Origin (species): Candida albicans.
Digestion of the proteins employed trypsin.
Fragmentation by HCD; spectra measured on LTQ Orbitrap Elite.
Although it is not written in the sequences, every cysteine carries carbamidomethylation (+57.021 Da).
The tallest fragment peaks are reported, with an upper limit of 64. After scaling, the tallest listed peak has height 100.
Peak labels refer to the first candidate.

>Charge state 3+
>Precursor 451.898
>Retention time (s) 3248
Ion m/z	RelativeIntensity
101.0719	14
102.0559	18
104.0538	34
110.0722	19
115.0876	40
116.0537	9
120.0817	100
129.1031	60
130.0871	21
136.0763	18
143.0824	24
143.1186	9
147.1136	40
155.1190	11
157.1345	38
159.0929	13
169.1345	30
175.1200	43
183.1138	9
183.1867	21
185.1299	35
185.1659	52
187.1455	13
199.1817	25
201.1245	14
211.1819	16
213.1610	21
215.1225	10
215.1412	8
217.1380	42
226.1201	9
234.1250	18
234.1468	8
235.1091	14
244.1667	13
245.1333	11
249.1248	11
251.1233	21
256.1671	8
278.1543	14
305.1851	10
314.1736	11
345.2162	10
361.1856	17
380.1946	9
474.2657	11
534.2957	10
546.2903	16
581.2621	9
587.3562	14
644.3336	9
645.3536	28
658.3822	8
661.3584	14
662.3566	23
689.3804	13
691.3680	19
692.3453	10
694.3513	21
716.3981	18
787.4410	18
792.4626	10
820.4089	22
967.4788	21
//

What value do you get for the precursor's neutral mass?
Evaluating 3 × (m/z − 1.00728) gives 1352.672 Da.

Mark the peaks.
102.0559 E immonium, 104.0538 M immonium, 115.0876 a2, 120.0817 F immonium, 129.1031 y1-H2O, 130.0871 y1-NH3, 143.0824 b2, 147.1136 y1, 256.1671 b3, 691.3680 y6, 820.4089 y7, 967.4788 y8

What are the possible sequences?
AALMFEDEATKK
Certainty: very strong

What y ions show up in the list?
y1, y6, y7 and y8.

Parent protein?
Aminopeptidase 2 (APE2, Q59KZ1), residues 668 to 679.

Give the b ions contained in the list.
b2 and b3.

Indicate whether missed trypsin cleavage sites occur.
1; cleavage was missed after K11.